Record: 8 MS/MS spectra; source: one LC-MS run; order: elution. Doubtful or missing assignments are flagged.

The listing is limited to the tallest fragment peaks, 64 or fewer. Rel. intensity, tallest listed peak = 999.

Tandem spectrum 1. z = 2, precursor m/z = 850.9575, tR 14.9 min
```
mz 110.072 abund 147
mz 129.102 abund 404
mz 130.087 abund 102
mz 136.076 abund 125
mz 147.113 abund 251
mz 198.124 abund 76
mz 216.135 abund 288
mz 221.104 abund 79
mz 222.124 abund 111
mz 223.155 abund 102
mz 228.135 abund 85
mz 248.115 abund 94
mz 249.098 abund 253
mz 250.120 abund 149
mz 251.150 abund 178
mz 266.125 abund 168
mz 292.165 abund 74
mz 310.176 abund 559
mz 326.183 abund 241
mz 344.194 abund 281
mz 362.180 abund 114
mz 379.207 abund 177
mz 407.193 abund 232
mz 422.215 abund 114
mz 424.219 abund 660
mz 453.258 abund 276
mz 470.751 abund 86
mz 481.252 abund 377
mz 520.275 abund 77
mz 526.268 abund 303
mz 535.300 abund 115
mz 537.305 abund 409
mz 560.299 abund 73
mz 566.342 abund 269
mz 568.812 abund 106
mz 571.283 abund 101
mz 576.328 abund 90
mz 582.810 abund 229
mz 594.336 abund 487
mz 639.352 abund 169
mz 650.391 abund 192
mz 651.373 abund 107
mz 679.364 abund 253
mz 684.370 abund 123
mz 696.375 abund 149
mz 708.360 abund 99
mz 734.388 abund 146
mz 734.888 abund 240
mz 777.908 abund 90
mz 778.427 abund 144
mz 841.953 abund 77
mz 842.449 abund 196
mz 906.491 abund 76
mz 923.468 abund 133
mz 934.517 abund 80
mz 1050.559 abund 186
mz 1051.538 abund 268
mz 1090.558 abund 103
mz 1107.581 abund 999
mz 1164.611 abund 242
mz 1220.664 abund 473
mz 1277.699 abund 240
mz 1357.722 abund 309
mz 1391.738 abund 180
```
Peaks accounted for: imm(H) at 110.072, y1-H2O at 129.102, y1-NH3 at 130.087, imm(Y) at 136.076, y1 at 147.113, b2-H2O at 198.124, b2 at 216.135, HL-CO internal at 223.155, LN internal at 228.135, HL internal at 251.150, QH internal at 266.125, y2-H2O at 292.165, y2 at 310.176, b3-H2O at 326.183, b3 at 344.194, QHL internal at 379.207, y3-NH3 at 407.193, y3 at 424.219, a4 at 453.258, b4 at 481.252, y4-NH3 at 520.275, b10^2 at 526.268, y4 at 537.305, a5 at 566.342, b5-H2O at 576.328, b11^2 at 582.810, b5 at 594.336, b12^2 at 639.352, y5 at 650.391, y12^2 at 679.364, b13^2 at 696.375, y13-H2O^2 at 734.388, y13-NH3^2 at 734.888, b14^2 at 777.908, parent-H2O^2 at 841.953, parent-NH3^2 at 842.449, b9 at 923.468, y9 at 1050.559, b10 at 1051.538, y10-NH3 at 1090.558, y10 at 1107.581, b11 at 1164.611, y11 at 1220.664, b12 at 1277.699, y12 at 1357.722, b13 at 1391.738
Possible identities:
1. SKQHLGGSQQLLNYK (prob. 0.99)
Mass error: -0.1 ppm; Bonds covered: 11 of 14; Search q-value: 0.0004

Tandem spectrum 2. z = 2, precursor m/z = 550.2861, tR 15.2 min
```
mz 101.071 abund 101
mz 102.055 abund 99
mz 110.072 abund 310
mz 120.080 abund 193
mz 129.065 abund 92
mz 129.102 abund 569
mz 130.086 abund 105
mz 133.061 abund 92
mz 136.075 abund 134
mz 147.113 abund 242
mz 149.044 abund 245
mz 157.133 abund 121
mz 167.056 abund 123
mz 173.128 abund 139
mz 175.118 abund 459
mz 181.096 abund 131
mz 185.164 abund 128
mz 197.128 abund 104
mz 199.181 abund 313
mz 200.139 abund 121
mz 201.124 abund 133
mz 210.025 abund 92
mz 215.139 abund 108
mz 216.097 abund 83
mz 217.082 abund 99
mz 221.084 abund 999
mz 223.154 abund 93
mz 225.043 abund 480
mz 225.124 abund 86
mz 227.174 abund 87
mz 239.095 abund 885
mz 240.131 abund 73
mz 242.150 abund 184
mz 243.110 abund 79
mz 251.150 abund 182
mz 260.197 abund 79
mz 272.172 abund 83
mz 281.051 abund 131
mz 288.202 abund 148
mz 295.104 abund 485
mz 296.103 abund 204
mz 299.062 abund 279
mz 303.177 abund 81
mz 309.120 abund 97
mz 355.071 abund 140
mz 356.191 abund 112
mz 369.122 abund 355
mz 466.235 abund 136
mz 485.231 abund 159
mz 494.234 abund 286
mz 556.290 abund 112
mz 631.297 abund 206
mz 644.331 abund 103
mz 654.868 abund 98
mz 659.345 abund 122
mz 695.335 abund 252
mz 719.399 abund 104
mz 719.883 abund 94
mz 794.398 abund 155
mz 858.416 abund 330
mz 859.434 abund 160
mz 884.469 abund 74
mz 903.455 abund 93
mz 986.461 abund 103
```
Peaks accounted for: imm(Q) at 101.071, imm(H) at 110.072, imm(F) at 120.080, y1 at 175.118, b2-NH3 at 225.124, b2 at 242.150, b3 at 356.191, y8-NH3^2 at 485.231, y4 at 494.234, y5 at 631.297, y7 at 858.416, y8 at 986.461
Possible identities:
1. IQNIHFGDR (prob. 0.99)
Mass error: +0.6 ppm; Bonds covered: 6 of 8; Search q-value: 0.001

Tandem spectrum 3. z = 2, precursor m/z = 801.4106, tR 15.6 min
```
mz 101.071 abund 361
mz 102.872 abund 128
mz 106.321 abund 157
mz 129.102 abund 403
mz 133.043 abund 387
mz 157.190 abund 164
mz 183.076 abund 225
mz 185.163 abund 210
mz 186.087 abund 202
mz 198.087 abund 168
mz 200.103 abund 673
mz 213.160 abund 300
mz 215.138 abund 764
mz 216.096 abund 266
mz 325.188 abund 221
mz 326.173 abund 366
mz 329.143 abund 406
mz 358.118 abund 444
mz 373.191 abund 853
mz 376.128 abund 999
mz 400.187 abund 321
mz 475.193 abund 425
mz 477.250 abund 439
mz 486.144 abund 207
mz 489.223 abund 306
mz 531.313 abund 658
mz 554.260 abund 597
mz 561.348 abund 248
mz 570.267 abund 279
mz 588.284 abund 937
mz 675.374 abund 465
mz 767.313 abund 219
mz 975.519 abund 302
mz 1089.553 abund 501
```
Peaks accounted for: imm(Q) at 101.071, y1-H2O at 129.102, b2-NH3 at 183.076, b2 at 200.103, b3 at 329.143, b4 at 400.187, y5 at 531.313, y7 at 675.374, y10 at 975.519, y11 at 1089.553
Possible identities:
1. AQEAINNSVGSPSSIK (prob. 0.90)
Mass error: +0.6 ppm; Bonds covered: 7 of 15; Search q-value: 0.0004

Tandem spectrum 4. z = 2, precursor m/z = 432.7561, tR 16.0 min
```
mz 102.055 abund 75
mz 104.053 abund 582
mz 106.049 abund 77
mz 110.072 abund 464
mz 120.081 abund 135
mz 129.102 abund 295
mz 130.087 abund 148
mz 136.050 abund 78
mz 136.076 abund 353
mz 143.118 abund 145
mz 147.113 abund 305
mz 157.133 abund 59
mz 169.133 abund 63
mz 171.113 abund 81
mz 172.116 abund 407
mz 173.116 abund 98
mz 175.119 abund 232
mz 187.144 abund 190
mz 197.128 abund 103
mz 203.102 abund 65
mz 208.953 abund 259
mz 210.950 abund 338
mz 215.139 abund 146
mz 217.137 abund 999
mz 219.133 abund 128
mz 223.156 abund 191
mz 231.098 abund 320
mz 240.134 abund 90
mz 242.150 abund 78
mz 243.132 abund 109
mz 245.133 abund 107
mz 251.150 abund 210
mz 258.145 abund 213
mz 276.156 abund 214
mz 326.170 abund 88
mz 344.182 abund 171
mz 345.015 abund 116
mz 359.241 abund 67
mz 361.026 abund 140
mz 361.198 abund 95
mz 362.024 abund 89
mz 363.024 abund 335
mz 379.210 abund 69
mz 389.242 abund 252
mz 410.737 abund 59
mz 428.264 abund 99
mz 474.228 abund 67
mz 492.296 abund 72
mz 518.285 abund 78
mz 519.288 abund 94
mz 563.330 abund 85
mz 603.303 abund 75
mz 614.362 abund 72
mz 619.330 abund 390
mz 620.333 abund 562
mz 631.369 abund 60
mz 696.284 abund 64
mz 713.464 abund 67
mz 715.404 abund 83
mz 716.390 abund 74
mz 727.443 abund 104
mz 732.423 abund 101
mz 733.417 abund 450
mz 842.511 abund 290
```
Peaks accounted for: imm(H) at 110.072, y1 at 175.119, a2 at 223.156, b2 at 251.150, y6 at 614.362, y7 at 727.443
Possible identities:
1. HLLATGPR (prob. 0.60)

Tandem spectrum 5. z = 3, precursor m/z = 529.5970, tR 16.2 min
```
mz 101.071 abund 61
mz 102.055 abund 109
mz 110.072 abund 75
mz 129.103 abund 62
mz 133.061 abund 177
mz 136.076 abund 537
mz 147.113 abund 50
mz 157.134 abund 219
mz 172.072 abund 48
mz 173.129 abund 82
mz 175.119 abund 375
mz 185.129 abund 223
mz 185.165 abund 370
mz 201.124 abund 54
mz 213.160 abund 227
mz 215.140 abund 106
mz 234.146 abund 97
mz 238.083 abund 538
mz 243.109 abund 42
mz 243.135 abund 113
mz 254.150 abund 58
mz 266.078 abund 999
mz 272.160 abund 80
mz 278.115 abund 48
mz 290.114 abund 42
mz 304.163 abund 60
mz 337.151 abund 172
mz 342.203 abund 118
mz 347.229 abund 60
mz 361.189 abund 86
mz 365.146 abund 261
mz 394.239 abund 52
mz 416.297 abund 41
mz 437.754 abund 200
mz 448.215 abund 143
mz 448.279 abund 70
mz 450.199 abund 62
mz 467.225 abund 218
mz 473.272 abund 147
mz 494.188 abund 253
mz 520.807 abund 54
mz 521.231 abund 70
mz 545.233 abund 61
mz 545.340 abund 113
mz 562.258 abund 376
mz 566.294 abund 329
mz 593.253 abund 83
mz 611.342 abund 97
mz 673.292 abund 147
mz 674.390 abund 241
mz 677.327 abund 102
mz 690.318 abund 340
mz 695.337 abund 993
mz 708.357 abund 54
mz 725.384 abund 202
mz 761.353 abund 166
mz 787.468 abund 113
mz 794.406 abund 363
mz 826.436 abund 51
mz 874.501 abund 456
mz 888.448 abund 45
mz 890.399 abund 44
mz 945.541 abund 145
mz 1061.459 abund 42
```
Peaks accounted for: imm(Q) at 101.071, imm(E) at 102.055, y1 at 175.119, a2 at 185.165, b2 at 213.160, AGN internal at 243.109, y2 at 304.163, y6-NH3^2 at 337.151, b3 at 342.203, y3 at 361.189, y4 at 448.215, y5-NH3 at 545.233, y5 at 562.258, y6-NH3 at 673.292, y6 at 690.318, y7 at 761.353, b8 at 826.436, y8 at 890.399, y10 at 1061.459
Possible identities:
1. VLELAGNEAQNSGER (prob. 0.99)
Mass error: -0.3 ppm; Bonds covered: 11 of 14; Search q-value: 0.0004

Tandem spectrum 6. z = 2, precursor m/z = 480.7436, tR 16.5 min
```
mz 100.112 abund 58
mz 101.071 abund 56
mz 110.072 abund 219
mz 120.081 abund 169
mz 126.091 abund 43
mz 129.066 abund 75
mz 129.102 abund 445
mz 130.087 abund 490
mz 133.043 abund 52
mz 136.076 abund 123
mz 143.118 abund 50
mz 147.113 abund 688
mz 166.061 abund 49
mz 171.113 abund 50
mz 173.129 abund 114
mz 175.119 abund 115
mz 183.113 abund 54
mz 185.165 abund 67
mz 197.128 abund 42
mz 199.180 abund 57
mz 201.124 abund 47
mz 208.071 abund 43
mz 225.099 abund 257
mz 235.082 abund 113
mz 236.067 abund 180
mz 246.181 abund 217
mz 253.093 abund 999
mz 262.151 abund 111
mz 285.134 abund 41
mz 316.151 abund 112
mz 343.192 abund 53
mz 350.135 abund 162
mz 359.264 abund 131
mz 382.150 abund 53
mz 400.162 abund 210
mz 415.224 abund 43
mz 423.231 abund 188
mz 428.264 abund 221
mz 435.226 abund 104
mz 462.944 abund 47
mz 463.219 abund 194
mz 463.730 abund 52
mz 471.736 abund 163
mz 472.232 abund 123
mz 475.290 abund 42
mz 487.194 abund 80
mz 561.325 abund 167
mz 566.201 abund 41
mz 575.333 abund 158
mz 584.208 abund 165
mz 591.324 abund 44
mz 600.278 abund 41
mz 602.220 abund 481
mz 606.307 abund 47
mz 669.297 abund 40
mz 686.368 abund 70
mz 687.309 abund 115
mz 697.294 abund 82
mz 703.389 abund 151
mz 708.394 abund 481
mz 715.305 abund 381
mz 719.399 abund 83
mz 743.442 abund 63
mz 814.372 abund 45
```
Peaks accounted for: imm(H) at 110.072, imm(F) at 120.081, y1-H2O at 129.102, y1-NH3 at 130.087, y1 at 147.113, a2 at 225.099, b2-H2O at 235.082, y2 at 246.181, b2 at 253.093, HF internal at 285.134, SDL internal at 316.151, FSD internal at 350.135, y3 at 359.264, b3-H2O at 382.150, b3 at 400.162, y7^2 at 423.231, FSDL internal at 463.219, parent-H2O^2 at 471.736, parent-NH3^2 at 472.232, b4 at 487.194, y5 at 561.325, b5-H2O at 584.208, b5 at 602.220, a6 at 687.309, b6-H2O at 697.294, y6 at 708.394, b6 at 715.305, b7 at 814.372
Possible identities:
1. DHFSDLVK (prob. 0.99)
Mass error: +1.5 ppm; Bonds covered: 7 of 7; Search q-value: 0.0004

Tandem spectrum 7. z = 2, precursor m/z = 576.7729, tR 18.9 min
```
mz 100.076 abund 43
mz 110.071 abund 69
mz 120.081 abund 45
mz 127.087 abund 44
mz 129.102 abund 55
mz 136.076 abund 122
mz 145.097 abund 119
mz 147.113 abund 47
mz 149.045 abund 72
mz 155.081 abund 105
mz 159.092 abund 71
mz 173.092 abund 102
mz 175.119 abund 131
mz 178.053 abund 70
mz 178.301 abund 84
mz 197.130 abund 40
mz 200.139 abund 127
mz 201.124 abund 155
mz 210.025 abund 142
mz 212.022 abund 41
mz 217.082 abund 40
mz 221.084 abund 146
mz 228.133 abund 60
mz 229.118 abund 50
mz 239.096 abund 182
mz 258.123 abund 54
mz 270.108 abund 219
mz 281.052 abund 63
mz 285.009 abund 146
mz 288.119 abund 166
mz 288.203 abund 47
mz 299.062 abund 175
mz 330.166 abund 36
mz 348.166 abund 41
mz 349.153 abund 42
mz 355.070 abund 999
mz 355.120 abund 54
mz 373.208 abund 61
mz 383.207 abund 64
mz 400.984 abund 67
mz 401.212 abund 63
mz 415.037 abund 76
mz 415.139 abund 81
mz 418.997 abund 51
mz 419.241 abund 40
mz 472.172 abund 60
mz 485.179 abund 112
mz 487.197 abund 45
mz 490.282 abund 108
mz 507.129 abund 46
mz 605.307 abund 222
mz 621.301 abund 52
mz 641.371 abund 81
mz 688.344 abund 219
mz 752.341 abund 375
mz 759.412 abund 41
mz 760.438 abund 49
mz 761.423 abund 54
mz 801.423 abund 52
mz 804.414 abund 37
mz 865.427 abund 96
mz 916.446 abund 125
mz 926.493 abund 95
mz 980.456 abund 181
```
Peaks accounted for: a2 at 145.097, b2-H2O at 155.081, b2 at 173.092, y1 at 175.119, b3-H2O at 270.108, b3 at 288.119, y2 at 288.203, TDI internal at 330.166, y3 at 419.241, y4 at 490.282, y5 at 605.307, y6-CH4SO at 688.344, y6 at 752.341, y7-CH4SO at 801.423, y7 at 865.427, y8 at 980.456
Possible identities:
1. ATDIM[Oxidation]DAMLR (prob. 0.98)
Mass error: -0.2 ppm; Bonds covered: 8 of 9; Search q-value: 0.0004

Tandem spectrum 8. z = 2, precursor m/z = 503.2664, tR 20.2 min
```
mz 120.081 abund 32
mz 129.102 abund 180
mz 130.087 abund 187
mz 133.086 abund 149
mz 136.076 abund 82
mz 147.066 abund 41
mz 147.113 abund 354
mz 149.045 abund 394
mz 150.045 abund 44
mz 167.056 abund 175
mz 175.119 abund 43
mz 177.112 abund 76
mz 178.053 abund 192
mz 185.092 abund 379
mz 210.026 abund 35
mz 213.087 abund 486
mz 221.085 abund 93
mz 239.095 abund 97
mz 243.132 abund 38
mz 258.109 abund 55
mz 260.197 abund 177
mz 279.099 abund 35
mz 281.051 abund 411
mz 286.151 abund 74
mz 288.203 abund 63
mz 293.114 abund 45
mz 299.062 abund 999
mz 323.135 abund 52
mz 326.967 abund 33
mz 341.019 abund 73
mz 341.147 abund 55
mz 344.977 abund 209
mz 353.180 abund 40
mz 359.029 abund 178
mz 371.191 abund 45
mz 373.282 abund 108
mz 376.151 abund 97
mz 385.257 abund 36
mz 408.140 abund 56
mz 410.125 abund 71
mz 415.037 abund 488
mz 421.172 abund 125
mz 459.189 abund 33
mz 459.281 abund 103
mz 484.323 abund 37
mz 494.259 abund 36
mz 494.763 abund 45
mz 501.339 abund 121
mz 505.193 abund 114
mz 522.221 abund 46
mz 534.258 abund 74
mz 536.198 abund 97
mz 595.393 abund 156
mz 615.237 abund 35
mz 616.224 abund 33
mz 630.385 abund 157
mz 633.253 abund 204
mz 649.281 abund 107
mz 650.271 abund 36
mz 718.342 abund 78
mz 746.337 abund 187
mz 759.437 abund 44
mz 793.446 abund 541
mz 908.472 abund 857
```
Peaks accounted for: y1-H2O at 129.102, y1-NH3 at 130.087, y1 at 147.113, y2 at 260.197, y3 at 373.282, b3 at 376.151, parent-H2O^2 at 494.259, parent-NH3^2 at 494.763, y4 at 501.339, b4 at 505.193, b5-H2O at 615.237, b5-NH3 at 616.224, y5 at 630.385, b5 at 633.253, a6 at 718.342, b6 at 746.337
Possible identities:
1. DM[Oxidation]LEQLLK (prob. 0.99)
Mass error: -3.0 ppm; Bonds covered: 5 of 7; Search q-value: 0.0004

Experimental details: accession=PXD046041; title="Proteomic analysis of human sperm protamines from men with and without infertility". Taxon: Homo sapiens. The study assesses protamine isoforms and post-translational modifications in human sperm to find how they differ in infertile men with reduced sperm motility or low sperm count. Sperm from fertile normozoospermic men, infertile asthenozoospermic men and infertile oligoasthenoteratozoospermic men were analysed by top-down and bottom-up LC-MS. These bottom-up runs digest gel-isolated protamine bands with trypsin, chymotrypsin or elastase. Sample conditions: material: sperm; extract: acid-extracted protamines, gel bands of protamine 1 and 2. Protease: trypsin. Mass spectrometer used: Orbitrap Fusion Lumos.